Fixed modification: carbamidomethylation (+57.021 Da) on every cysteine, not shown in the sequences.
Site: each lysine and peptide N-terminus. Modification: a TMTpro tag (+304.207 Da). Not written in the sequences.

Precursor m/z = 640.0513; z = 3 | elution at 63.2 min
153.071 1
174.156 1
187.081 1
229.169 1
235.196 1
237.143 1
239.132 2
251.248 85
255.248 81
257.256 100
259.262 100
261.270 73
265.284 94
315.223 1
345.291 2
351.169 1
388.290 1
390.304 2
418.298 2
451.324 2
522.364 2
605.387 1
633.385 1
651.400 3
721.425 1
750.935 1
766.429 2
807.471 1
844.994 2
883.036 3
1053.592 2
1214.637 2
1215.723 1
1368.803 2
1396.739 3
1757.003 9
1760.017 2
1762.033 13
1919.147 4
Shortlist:
- LSQSKDEAK (confidence 0.90)
Precursor error: -1.7 ppm
Intensity explained: 2%
Backbone bonds with an ion: 6 of 8
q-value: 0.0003
Order taken from the database: S2-Q3, S4-K5
Ion assignments: 390.304 [a1]; 418.298 [b1]; 451.324 [y1]; 522.364 [y2]; 605.387 [a3]; 633.385 [b3]; 651.400 [y3]; 750.935 [y8++]; 766.429 [y4]

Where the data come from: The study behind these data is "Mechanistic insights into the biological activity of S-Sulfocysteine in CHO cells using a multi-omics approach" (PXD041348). The origin of the sample is Cricetulus griseus. Experimental condition: run type: fraction series; strain: CHO-K1 GS; material: cells; extract: tryptic peptides, high pH reversed-phase fraction; fraction: fraction 3. Protease used: trypsin. The data come from timsTOF Pro.